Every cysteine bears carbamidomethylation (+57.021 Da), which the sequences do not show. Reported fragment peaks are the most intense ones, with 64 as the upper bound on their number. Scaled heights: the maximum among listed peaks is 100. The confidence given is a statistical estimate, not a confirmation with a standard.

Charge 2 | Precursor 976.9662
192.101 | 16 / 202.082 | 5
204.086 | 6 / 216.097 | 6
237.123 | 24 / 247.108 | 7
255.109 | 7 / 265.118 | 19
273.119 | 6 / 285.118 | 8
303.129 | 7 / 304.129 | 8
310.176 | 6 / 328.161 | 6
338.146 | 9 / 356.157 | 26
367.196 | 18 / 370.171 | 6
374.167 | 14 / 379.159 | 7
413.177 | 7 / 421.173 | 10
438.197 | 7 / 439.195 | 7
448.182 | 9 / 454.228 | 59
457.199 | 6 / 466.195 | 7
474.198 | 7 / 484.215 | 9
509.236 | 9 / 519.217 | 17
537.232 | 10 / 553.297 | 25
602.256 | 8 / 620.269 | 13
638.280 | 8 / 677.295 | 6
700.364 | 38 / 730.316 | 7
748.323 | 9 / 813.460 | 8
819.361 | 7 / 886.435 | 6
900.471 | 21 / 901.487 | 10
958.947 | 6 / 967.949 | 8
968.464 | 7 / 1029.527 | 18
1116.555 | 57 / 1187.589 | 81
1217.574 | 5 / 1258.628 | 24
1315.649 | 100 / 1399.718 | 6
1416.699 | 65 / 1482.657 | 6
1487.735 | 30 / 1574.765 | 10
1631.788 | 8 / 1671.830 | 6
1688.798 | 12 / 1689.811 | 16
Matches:
  YTGGSATGAASESLFVSGYK [near certain, 99%]
Modifications: none
Theoretical neutral mass: 1951.9163 Da
Intensity explained: 76%
Backbone bonds with an ion: 15 of 19
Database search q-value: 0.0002
Measured neutral mass: 1951.918 Da
Matched peaks:
* 1315.649 = y13
* 1187.589 = y11
* 1416.699 = y14
* 454.228 = y4
* 1116.555 = y10
* 700.364 = y6
* 1487.735 = y15
* 553.297 = y5
* 237.123 = a2
* 1258.628 = y12
* 265.118 = b2
* 1029.527 = y9
* 367.196 = y3
* 519.217 = b6-H2O
* 1689.811 = y18 iso1
* 620.269 = b7-H2O
* 1688.798 = y18
* 537.232 = b6
* 1574.765 = y16
* 509.236 = a6
* 448.182 = b5-H2O
* 748.323 = b9-H2O
* 967.949 = parent-H2O++
* 304.129 = b3-H2O
* 1631.788 = y17
* 638.280 = b7
* 247.108 = b2-H2O
* 466.195 = b5
* 379.159 = b4
* 303.129 = internal-TGGS
* 819.361 = b10-H2O
* 438.197 = a5
* 886.435 = y19-H2O++
* 273.119 = internal-GGSA
* 310.176 = y2
* 216.097 = internal-TGG
* 202.082 = internal-GGS

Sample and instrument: Sampled organism(s): Nicotiana benthamiana. Protein cleavage by trypsin. Run on Q Exactive, fragmented with HCD.